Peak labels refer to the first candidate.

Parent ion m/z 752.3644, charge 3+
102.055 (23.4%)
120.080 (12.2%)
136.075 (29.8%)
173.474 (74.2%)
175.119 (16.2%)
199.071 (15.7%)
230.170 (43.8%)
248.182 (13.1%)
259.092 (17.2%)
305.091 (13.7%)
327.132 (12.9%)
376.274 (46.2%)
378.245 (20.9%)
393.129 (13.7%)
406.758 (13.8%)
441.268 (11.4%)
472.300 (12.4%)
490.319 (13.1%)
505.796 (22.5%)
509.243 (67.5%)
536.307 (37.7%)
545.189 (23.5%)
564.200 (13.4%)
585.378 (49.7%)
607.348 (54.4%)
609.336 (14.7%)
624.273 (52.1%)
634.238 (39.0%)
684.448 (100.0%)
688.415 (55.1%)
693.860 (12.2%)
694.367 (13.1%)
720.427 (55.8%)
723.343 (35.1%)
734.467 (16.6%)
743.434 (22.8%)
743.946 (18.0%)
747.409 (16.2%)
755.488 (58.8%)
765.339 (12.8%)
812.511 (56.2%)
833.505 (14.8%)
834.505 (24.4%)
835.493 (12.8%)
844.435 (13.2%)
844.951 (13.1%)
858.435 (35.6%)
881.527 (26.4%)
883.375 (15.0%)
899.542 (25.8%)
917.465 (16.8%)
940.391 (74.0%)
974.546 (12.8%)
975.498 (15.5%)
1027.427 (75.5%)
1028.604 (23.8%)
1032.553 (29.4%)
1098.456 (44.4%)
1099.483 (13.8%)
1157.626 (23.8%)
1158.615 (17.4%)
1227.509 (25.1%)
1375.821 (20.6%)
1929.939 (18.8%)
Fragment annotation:
mz,ion
102.055,Imm-E
136.075,Imm-Y
175.119,y1
230.170,intact tag
259.092,internal EE
305.091,internal SGC(+57.02)
472.300,b2
509.243,y5
585.378,b3
624.273,y6
684.448,b4
723.343,y7
755.488,b5
812.511,b6
881.527,b7-H2O
883.375,y8
899.542,b7
940.391,y9
1027.427,y10
1098.456,y11
1157.626,b9
1227.509,y12
Proposed peptides:
1) (+229.16)-LELVAGSEEASGC(+57.02)VDGGYGR, 99%
Modified residues: a TMT 6/10/11-plex tag on the N-terminus and carbamidomethylation on C13; Calculated mass: 2254.0739 Da; Precursor mass error: -1.1 ppm; Share of listed intensity explained: 48%; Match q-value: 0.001; Species: Chlamydomonas reinhardtii; Observed mass: 2254.071 Da; Order not shown by the fragments: L1-E2, G16-G19

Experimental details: Organism(s): Chlamydomonas reinhardtii. The sample: material: extracellular vesicles from culture medium. Cleaved with trypsin. Recorded with HCD fragmentation (instrument: Orbitrap Fusion).